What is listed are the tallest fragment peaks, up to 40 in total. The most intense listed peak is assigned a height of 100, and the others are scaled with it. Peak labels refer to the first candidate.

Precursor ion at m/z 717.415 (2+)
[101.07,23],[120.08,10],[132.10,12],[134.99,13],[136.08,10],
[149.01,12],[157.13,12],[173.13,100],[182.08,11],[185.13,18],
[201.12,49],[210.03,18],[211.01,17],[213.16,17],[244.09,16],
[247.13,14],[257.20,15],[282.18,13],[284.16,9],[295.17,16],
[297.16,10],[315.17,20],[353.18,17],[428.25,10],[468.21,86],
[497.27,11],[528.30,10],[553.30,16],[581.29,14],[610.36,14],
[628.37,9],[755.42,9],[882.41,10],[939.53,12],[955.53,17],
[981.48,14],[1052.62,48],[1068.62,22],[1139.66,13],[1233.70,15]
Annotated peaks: 182.08 is y1, 295.17 is y2, 1233.70 is y10, 201.12 is b2, 315.17 is b3, 955.53 is b8, 1068.62 is b9, 1139.66 is b10, 297.16 is b3-H2O, 173.13 is a2, 101.07 is Imm-Q, 136.08 is Imm-Y
Peptide call: TVNDLRQKIALY
Conf.: confident
Modified residues: none | Formula: C64H108N18O19 | Theoretical neutral mass: 1432.8038 Da | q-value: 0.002 | Source protein: glutathione transferase (GSTs2, A0A077D0C3) | Protein positions: 95-106 | Protein's organism: Tenebrio molitor | Stretches of unproven order: T1-V2, D4-K8

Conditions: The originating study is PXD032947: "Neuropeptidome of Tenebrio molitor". The sample analysed here came from Tenebrio molitor. Undigested sample; no protease applied. The instrument was Q Exactive.